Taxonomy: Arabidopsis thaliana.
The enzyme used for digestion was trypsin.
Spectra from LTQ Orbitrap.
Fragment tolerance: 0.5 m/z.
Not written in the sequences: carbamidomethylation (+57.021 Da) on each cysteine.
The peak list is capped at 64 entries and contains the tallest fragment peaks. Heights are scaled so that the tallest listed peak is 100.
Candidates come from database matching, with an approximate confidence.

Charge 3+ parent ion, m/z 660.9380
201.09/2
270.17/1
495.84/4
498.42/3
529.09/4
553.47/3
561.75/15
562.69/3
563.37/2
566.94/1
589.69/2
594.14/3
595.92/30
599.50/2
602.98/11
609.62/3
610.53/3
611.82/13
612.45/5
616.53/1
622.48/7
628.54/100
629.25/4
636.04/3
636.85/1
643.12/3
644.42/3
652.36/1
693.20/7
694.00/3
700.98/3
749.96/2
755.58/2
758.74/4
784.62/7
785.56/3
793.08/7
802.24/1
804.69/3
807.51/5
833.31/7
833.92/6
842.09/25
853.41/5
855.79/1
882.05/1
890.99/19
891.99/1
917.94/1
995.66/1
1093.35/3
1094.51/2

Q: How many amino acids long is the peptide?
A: The peptide is 15 residues long.

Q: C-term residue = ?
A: Lysine (K)

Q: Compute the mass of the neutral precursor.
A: Using (m/z − 1.00728) × 3, the mass is 1979.792 Da.

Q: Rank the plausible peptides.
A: SLS[Phospho]DIS[Phospho]LDYHREEEK
Est. probability: 0.98

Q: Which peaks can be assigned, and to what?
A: {"270.17": "b(3)-H3PO4", "495.84": "y(7)²⁺", "498.42": "b(5)-H3PO4", "553.47": "y(8)²⁺", "561.75": "y(13)-H3PO4³⁺", "595.92": "b(5)", "628.54": "parent-H3PO4³⁺", "644.42": "y(10)-H3PO4²⁺", "693.20": "y(10)²⁺", "700.98": "y(11)-H3PO4²⁺", "804.69": "b(13)-H3PO4²⁺", "807.51": "y(12)²⁺", "842.09": "y(13)-H3PO4²⁺", "853.41": "b(13)²⁺", "890.99": "y(13)²⁺"}

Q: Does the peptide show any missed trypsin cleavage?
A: The count is 1, after R11.

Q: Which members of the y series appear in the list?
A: y7, y8, y10, y12 and y13.

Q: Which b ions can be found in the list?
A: b5 and b13.